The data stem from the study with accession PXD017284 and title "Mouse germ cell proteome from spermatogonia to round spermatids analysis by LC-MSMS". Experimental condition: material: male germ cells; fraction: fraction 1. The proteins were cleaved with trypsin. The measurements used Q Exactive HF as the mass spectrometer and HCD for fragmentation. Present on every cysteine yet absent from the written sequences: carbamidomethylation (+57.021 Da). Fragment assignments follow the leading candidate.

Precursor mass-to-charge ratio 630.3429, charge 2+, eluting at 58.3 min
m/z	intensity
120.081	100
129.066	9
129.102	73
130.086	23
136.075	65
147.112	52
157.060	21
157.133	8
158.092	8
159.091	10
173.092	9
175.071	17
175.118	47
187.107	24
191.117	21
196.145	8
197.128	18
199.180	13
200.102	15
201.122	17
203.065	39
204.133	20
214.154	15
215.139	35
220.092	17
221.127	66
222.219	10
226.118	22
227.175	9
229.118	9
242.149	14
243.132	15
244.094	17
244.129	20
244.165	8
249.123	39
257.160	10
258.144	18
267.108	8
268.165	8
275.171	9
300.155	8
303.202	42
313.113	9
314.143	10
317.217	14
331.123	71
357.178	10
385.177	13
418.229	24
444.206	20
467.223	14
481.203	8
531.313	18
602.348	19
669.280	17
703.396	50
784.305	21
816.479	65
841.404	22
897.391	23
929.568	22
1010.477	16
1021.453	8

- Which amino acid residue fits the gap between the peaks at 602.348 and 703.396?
  The gap equals 101.048 and corresponds to threonine (T), which has a residue mass of 101.048.

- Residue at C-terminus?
  K (lysine).

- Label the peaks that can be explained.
  129.102 (y1-H2O), 130.086 (y1-NH3), 147.112 (y1), 175.071 (a2), 203.065 (b2), 300.155 (AIN[Deamidated] internal), 303.202 (y3), 313.113 (b3-H2O), 331.123 (b3), 357.178 (DQI internal), 418.229 (y4), 444.206 (b4), 531.313 (y5), 602.348 (y6), 703.396 (y7), 816.479 (y8), 929.568 (y9)

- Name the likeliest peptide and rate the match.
  SDQIITAIN[Deamidated]GVK - 99%